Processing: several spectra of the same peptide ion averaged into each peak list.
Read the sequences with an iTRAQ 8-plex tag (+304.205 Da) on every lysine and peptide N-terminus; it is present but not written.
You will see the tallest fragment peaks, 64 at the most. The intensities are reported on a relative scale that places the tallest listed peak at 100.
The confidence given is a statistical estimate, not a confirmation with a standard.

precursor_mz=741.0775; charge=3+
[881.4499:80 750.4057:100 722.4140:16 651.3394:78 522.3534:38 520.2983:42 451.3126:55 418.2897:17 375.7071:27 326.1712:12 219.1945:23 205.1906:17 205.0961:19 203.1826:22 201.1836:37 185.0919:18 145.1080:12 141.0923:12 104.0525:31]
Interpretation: TNMVMVFGEITTAAK
Estimated probability: 90%
Molecular formula: C84[13C]14H165N23[15N]2O28S2
Theoretical neutral mass: 2220.2108 Da
Explained intensity: 70%
Protein: S-adenosylmethionine synthase 3 (METK3, Q9SJL8)
Residues: 48-62
Species: Arabidopsis thaliana
Residues the ladder does not order: T1-N2, V6-A13
Labelled peaks:
mz,ion
104.0525,Imm-M
205.0961,FG internal
451.3126,y1
520.2983,b2
522.3534,y2
651.3394,b3
722.4140,a4
750.4057,b4
881.4499,b5

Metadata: Sample: Arabidopsis thaliana. The fragmentation method was HCD.